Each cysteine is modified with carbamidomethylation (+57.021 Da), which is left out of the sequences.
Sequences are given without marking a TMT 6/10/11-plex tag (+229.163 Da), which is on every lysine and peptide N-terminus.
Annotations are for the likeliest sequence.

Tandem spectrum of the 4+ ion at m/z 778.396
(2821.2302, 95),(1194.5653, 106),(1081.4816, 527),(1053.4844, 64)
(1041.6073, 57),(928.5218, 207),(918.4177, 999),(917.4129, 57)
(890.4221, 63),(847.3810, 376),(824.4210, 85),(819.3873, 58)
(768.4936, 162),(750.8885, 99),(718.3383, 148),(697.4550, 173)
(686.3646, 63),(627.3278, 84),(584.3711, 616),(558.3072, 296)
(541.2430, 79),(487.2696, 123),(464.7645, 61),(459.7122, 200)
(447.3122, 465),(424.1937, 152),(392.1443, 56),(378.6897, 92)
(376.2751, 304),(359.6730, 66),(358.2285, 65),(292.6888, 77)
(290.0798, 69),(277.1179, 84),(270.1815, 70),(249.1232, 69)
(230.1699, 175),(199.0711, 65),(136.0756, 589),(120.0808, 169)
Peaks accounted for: y1 = 376.2751 | y2 = 447.3122 | y3 = 584.3711 | y3++ = 292.6888 | y4 = 697.4550 | y5 = 768.4936 | y6 = 928.5218 | y6++ = 464.7645 | y7 = 1041.6073 | y10++ = 686.3646 | y11++ = 750.8885 | y12++ = 824.4210 | b1 = 358.2285 | b2 = 487.2696 | b3 = 558.3072 | b4 = 718.3383 | b5 = 847.3810 | b6 = 918.4177 | b7 = 1081.4816 | b8 = 1194.5653 | a5 = 819.3873 | a6 = 890.4221 | a7 = 1053.4844 | FE-CO internal = 249.1232 | LVG internal = 270.1815 | FE internal = 277.1179 | CE internal = 290.0798 | FED internal = 392.1443 | Imm-F = 120.0808 | Imm-Y = 136.0756 | intact tag = 230.1699
Call: QEACEAYLVGLFEDTNLCAIHAK
Conf.: 0.99
Other contenders: n/a
Mods: only the fixed ones
Formula: C131[13C]8H218N32[15N]2O42S2
Calculated monoisotopic mass: 3109.5618 Da
Matched intensity: 88%
Species: Homo sapiens
Precursor neutral mass: 3109.555 Da
Termini: one end was not made by the enzyme
Residues whose order the peaks leave open: V9-L11, D14-N16

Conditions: The sample was obtained from Homo sapiens. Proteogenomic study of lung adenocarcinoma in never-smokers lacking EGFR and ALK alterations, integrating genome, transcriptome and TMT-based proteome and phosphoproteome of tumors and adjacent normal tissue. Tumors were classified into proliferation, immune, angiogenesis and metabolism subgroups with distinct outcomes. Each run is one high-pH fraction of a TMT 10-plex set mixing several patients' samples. The sample: material: lung tissue; clinical group: never-smoker lung adenocarcinoma without EGFR or ALK alteration; extract: tryptic peptides, high-pH reversed-phase fraction, global proteome; fraction: 13. The digesting enzyme was trypsin. Acquisition: HCD on Q Exactive.